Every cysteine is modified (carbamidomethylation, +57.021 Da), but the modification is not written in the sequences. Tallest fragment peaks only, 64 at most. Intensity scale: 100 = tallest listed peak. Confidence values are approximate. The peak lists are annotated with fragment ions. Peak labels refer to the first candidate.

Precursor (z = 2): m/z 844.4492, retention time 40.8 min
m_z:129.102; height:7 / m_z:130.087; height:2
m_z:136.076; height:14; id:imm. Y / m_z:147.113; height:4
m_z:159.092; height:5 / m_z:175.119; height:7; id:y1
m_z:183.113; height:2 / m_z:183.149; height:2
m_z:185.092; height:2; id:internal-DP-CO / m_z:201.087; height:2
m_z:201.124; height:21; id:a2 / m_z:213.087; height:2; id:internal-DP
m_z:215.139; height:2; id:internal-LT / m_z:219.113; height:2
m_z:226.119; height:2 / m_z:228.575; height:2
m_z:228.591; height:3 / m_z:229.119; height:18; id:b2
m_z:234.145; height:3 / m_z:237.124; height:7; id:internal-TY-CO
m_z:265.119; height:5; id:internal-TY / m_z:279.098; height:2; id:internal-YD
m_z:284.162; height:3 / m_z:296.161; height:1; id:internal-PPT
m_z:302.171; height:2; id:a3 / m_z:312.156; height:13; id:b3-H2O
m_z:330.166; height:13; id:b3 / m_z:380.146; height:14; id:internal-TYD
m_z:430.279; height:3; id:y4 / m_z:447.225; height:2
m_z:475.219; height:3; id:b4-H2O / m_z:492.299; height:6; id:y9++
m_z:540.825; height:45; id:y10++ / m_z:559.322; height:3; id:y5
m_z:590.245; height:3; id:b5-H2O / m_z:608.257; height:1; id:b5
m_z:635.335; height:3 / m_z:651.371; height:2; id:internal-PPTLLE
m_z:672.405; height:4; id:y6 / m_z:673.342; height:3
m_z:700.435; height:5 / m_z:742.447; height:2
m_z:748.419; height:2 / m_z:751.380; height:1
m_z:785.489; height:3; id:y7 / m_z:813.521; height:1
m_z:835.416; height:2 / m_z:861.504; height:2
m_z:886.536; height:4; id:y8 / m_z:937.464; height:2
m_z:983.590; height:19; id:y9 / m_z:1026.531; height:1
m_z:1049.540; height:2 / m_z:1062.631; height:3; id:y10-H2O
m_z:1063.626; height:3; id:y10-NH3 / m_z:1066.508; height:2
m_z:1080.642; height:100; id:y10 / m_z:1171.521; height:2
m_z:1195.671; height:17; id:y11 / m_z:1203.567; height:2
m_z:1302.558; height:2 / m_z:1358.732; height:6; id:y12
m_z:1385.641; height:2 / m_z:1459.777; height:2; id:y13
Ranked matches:
#1 DLTYDPPTLLELAAR: secure
Mods: none; Formula: C76H122N18O25; Share of listed intensity explained: 83%; Organism: Homo sapiens

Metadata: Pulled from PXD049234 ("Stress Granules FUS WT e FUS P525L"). Origin (species): Homo sapiens. Digest: trypsin. Run on Orbitrap Exploris 480, fragmented with HCD.